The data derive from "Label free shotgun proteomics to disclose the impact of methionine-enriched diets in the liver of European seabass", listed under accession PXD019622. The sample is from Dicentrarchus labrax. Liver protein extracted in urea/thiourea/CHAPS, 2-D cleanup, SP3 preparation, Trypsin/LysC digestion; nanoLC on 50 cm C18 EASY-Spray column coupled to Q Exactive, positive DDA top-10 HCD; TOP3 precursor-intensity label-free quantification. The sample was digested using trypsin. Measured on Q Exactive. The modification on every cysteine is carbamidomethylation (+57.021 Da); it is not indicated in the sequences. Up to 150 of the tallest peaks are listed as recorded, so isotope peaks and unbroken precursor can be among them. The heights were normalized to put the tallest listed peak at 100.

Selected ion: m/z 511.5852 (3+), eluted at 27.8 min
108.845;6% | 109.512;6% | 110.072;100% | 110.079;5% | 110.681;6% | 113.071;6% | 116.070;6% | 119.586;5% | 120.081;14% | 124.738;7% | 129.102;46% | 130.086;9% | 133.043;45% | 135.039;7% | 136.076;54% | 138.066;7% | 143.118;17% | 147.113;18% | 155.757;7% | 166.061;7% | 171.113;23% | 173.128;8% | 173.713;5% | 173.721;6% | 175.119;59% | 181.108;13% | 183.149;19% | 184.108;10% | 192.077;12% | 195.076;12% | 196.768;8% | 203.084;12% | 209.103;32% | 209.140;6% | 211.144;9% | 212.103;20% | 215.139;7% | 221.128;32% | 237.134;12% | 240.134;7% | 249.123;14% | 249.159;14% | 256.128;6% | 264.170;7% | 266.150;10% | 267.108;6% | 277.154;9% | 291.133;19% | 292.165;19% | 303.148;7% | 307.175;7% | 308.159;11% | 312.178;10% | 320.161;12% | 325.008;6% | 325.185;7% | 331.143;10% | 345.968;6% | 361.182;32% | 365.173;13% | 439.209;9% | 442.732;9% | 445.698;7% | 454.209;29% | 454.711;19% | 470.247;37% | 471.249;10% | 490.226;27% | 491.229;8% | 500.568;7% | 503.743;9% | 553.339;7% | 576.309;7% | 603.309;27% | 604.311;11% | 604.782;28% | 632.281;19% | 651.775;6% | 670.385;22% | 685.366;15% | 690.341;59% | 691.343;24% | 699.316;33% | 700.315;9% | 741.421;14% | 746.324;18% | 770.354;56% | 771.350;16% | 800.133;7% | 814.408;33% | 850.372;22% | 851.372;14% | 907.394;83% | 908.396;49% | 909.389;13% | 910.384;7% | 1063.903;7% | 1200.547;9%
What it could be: {"NPLAMVHANDGTHR": "99%"}
Mods: none
Chemical formula: C63H101N23O20S
Matched intensity: 28%
Observed mass: 1531.734 Da
Peaks accounted for: 110.072 imm. H | 175.119 y1 | 184.108 a2 | 195.076 b2-NH3 | 212.103 b2 | 307.175 b3-H2O | 308.159 b3-NH3 | 312.178 y2 | 325.185 b3 | 439.209 int(AMVH) | 445.698 y8-NH3(2+) | 454.209 y8(2+) | 454.711 y8(2+)+i | 470.247 y4 | 471.249 y4+i | 503.743 y9(2+) | 604.782 y11(2+) | 699.316 y6 | 700.315 y6+i | 770.354 y7